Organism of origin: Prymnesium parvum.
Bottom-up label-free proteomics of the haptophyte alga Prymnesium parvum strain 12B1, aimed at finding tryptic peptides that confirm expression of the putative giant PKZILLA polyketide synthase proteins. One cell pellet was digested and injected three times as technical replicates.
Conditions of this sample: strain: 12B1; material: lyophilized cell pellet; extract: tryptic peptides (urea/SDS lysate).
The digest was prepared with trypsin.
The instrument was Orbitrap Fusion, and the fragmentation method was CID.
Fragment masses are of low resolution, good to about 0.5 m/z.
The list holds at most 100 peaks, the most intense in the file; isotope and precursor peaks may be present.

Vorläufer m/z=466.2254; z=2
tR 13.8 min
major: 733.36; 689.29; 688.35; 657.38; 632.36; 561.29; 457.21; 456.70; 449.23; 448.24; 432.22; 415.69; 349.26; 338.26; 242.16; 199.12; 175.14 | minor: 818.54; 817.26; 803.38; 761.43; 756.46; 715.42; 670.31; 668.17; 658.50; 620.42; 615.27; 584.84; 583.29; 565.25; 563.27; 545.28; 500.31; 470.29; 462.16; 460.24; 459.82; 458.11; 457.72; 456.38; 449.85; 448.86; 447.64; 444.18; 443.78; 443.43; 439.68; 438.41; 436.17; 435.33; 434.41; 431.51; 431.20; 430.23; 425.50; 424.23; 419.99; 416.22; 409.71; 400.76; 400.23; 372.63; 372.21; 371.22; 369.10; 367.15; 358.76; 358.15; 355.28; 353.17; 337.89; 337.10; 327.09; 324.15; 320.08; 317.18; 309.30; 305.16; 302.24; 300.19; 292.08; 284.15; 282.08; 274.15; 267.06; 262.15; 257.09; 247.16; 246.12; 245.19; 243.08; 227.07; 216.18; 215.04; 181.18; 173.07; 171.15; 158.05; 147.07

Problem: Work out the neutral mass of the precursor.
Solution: Multiplying (m/z − 1.00728) by 2 gives a neutral mass of 930.436 Da.

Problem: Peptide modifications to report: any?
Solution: No modification to report.

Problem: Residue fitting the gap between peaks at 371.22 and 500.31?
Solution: Observed difference: 129.09. Matching residue: glutamate (E). Residue mass: 129.04.

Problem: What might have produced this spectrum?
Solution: TPTAEDAAR [very high]

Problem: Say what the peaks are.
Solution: a2 (171.15); y1 (175.14); b2-H2O (181.18); b2 (199.12); b3-H2O (282.08); y3 (317.18); b4-H2O (353.17); y7++ (367.15); b4 (371.22); y8++ (415.69); y4 (432.22); precursor-H2O++ (457.21); b5 (500.31); y5 (561.29); y6 (632.36); y7 (733.36)

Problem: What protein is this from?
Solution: Response regulatory domain-containing protein (AB1Y20_001880, A0AB34J7U9), residues 28 to 36.

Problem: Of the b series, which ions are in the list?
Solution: b2, b4 and b5.

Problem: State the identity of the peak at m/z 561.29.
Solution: m/z 561.29 is assigned as y5, that is, the last 5 residues (EDAAR), charge 1+.

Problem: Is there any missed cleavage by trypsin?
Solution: Zero.